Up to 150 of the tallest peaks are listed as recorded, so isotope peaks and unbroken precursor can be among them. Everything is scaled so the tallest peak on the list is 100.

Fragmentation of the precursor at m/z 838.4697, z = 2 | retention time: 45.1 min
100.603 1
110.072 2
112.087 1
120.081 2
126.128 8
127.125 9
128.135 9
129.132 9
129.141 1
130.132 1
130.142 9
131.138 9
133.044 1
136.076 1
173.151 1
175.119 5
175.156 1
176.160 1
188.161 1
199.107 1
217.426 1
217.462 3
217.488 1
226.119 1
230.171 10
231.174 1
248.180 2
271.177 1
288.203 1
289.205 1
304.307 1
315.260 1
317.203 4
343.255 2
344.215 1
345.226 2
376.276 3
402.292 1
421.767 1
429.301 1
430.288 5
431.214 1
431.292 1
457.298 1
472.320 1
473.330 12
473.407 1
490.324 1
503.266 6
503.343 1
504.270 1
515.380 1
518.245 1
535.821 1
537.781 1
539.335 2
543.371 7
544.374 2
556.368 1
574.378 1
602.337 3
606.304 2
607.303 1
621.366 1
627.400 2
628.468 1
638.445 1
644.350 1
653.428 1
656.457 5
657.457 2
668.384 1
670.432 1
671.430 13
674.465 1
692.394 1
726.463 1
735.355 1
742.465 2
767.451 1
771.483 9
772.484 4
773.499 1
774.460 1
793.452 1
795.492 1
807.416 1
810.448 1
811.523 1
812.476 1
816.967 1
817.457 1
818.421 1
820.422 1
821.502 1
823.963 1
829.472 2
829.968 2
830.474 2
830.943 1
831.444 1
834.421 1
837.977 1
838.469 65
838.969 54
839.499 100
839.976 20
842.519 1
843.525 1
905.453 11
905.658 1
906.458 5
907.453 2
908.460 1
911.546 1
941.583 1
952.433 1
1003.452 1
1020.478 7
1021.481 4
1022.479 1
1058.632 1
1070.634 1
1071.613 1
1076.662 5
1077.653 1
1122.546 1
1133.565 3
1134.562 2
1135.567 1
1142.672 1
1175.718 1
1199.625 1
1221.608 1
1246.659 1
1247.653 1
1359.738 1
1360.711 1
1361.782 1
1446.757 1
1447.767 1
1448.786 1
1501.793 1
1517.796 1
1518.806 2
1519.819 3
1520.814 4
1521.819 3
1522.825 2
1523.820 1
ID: (+229.16)-SLLIN(+0.98)AVEASC(+57.02)IR
Confidence: confident
Lower-ranked matches: nothing close
Modified residues: a TMT 6/10/11-plex tag on the N-terminus, deamidation on N5 and carbamidomethylation on C11; Chemical formula: C69[13C]4H127N18[15N]O23S; Monoisotopic mass: 1674.9177 Da; Precursor error: +4.2 ppm; Bonds covered: 10 of 12; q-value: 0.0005; Neutral mass: 1674.925 Da; Residues the ladder does not order: A9-C11
Matched peaks:
imm. R-NH3 112.087
reporter ion 126.128
reporter ion 127.125
reporter ion 128.135
reporter ion 129.132
reporter ion 129.141
reporter ion 130.132
reporter ion 130.142
reporter ion 131.138
imm. C(cam) 133.044
y1 175.119
whole tag 230.171
whole tag+i 231.174
y2-NH3 271.177
y2 288.203
a1 289.205
b1 317.203
a2 402.292
b2 430.288
y3-NH3 431.214
b2+i 431.292
a3 515.380
y4-NH3 518.245
b3 543.371
b3+i 544.374
y5 606.304
y5+i 607.303
b4-H2O 638.445
b4 656.457
b4+i 657.457
y6 735.355
b5 771.483
b5+i 772.484
prec-H2O^2 829.472
prec-H2O^2+i 829.968
prec-H2O^2+2i 830.474
y7 834.421
prec^2 838.469
prec^2+i 838.969
b6 842.519
b6+i 843.525
y8 905.453
y8+i 906.458
y8+2i 907.453
y8+3i 908.460
b7 941.583
y9-NH3 1003.452
y9 1020.478
y9+i 1021.481
y9+2i 1022.479
b8 1070.634
y10 1133.565
y10+i 1134.562
y10+2i 1135.567
y11 1246.659
y11+i 1247.653
y12 1359.738

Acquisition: Species sampled: Rattus norvegicus. The digesting enzyme was trypsin. Note that the data were acquired on Q Exactive HF with HCD fragmentation.